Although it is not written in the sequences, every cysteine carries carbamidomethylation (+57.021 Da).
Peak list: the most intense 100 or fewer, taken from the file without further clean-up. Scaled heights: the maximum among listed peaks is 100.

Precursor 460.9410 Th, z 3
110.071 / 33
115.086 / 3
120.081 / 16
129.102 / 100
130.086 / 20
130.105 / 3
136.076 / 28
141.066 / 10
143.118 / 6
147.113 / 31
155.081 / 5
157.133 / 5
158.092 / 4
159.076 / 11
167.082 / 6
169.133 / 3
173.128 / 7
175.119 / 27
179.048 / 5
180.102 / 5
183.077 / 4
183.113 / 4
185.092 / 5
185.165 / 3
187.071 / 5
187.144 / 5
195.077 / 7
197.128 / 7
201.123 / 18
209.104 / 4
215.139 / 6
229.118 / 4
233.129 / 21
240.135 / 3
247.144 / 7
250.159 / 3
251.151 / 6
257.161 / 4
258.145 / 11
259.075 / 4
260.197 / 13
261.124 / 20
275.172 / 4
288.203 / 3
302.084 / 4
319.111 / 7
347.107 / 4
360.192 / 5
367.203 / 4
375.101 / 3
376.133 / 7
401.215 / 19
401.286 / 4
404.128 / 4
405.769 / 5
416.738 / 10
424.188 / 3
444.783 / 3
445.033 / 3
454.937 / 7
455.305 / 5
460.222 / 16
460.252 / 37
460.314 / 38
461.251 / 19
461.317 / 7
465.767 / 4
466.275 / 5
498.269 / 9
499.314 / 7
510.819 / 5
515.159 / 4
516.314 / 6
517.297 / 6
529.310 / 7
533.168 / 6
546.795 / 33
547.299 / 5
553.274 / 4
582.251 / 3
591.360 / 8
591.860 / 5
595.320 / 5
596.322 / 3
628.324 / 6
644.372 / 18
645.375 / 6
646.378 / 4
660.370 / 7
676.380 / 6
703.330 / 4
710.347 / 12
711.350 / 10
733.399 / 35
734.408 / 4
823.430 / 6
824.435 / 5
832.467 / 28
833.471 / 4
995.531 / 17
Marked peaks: 175.119 -> y1 +R, 499.314 -> y4 +PAR, 250.159 -> y4++, 405.769 -> y7++ +VLV, 455.305 -> y8++ +V, 591.360 -> y11++ +GSQ, 158.092 -> y1-NH3, 510.819 -> y9-NH3++, 183.077 -> b2-NH3, 553.274 -> b6-H2O, 454.937 -> precursor-H2O+++, 591.860 -> y11++ iso1
Candidate: QAGSQVVLVPARR
Confidence: 90%
Modified residues: none | Formula: C59H105N21O17 | Calculated monoisotopic mass: 1379.7997 Da | Intensity explained: 8% | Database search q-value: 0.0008 | Order not fixed by the main ion series: Q1-A2, G3-Q5, V7-V9, P10-R12
Probable co-eluting peptide: GELHM(ox)VGATTLDEYRK, 4+, precursor 459.73. Ions: 147.113 -> y1, 187.071 -> b2, 466.275 -> y3, 595.320 -> y4, 710.347 -> y5, 823.430 -> y6

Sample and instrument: Digestion protease: trypsin. Fragmentation was carried out by HCD, with Orbitrap Exploris 480 as the instrument.